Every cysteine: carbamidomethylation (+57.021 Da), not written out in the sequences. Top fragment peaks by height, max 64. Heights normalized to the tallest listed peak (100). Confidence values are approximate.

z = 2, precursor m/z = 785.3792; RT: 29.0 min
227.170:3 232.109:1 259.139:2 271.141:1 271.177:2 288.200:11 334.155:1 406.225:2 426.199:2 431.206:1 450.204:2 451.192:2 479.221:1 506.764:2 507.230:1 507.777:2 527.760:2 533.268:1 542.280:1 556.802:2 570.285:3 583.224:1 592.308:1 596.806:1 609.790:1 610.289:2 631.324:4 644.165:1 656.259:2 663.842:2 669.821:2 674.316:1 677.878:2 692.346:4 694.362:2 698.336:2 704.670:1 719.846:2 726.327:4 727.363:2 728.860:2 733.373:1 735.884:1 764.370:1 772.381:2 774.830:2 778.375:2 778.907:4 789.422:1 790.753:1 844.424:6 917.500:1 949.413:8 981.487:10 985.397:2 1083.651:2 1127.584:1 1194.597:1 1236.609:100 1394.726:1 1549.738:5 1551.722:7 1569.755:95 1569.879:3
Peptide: WFPGTHGGVGGGGDIR (confidence 0.99)
Modifications: none
Molecular formula: C70H100N22O20
Calculated monoisotopic mass: 1568.7484 Da
Precursor mass error: -2.9 ppm
Interpreted peaks: 288.200 [y2]; 631.324 [y7]; 844.424 [y10]; 981.487 [y11]; 570.285 [y13^2]; 1236.609 [y14]; 692.346 [y15^2]; 334.155 [b2]; 431.206 [b3]; 726.327 [b6]; 698.336 [b15^2]; 271.177 [y2-NH3]; 533.268 [y12-NH3^2]; 610.289 [y14-NH3^2]; 1569.755 [p]; 271.141 [internal GGVG]; 507.230 [internal PGTHGG]

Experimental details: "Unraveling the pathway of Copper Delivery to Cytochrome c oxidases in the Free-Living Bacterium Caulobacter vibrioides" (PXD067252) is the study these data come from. Species of origin: Caulobacter vibrioides NA1000. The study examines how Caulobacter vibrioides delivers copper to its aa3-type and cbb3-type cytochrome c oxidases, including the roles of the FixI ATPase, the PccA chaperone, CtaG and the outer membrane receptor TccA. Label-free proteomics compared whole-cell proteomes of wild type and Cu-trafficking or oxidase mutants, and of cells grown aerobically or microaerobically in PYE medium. Conditions of this sample: strain: NA1000; material: whole cells. Proteolysis was carried out with trypsin. The instrument was timsTOF Pro.